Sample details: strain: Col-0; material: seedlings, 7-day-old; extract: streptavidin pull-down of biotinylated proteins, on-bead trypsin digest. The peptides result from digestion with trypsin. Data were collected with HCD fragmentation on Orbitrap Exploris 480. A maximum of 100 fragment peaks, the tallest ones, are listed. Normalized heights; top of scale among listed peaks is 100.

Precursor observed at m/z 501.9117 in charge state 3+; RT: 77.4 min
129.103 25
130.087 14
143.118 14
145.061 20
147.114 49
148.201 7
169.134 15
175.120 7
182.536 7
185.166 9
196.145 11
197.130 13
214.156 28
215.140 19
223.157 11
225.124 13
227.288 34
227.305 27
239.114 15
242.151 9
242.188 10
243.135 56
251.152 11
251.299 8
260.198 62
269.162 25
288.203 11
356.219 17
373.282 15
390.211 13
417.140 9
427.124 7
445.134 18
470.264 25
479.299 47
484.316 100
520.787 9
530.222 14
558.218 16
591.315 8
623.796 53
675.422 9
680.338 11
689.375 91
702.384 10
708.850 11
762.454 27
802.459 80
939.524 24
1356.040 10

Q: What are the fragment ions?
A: 145.061 is b(2); 175.120 is y(1); 390.211 is y(3); 445.134 is internal GC(+45.99)TH; 470.264 is y(7)²⁺; 520.787 is y(8)²⁺; 623.796 is y(10)²⁺; 680.338 is y(11)²⁺; 689.375 is y(5); 708.850 is y(12)²⁺; 802.459 is y(6); 939.524 is y(7)

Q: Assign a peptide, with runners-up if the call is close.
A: SGLGC(+45.99)THLWLQSR, almost certain

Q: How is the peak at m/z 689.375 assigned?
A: The ion y(5) gives the peak at m/z 689.375; it corresponds to the last 5 residues (WLQSR), charge 1+.

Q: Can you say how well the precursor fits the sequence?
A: The expected m/z is 501.9114, making the error +0.7 ppm.